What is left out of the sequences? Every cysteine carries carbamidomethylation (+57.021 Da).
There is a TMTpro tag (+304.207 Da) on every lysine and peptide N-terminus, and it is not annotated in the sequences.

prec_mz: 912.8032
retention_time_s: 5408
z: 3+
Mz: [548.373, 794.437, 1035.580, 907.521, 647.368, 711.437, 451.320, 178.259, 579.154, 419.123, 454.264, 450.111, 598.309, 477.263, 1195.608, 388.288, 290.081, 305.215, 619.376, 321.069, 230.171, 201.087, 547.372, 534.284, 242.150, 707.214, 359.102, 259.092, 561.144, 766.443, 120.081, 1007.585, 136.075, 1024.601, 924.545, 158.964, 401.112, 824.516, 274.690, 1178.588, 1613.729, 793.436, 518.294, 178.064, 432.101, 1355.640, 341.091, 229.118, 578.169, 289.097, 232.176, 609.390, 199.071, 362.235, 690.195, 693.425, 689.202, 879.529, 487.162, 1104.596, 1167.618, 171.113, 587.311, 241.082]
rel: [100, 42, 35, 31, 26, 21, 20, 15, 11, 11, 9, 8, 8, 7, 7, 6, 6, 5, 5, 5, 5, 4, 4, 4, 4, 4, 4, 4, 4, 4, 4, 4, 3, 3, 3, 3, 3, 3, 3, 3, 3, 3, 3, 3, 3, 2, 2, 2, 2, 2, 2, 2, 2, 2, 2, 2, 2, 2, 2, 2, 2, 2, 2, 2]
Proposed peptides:
1) GDGLFLQCCEEVAELYPK (99%)
Error: +3.0 ppm
Explained intensity: 82%
Measured neutral mass: 2735.388 Da
Cleavage: one end was not made by the enzyme
Fragment assignments: y2 (548.373) | b5 (794.437) | b7 (1035.580) | b6 (907.521) | b4 (647.368) | y3 (711.437) | y1 (451.320) | int CCEE (579.154) | int CEE (419.123) | int CCE (450.111) | b2 (477.263) | b8 (1195.608) | int CE (290.081) | cleaved tag (305.215) | a4 (619.376) | int CC (321.069) | int AE (201.087) | b3 (534.284) | int LQ (242.150) | int EE (259.092) | a5 (766.443) | F immonium (120.081) | a7 (1007.585) | Y immonium (136.075) | y6 (1024.601) | int CEE-H2O (401.112) | y4 (824.516) | y2 2+ (274.690) | b8-NH3 (1178.588) | b11 (1613.729) | int CCE-H2O (432.101) | b9 (1355.640) | int EV (229.118) | int QCCE (578.169) | int QC (289.097) | b1 (362.235) | y3-H2O (693.425) | a6 (879.529) | a8 (1167.618) | int GL (171.113) | int EE-H2O (241.082)

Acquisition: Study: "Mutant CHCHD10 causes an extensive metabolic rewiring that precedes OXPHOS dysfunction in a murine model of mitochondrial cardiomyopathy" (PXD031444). Species of origin: Mus musculus. Recorded for this sample: material: heart. Enzyme: trypsin. MS2 spectra: HCD, acquired on Orbitrap Fusion Lumos.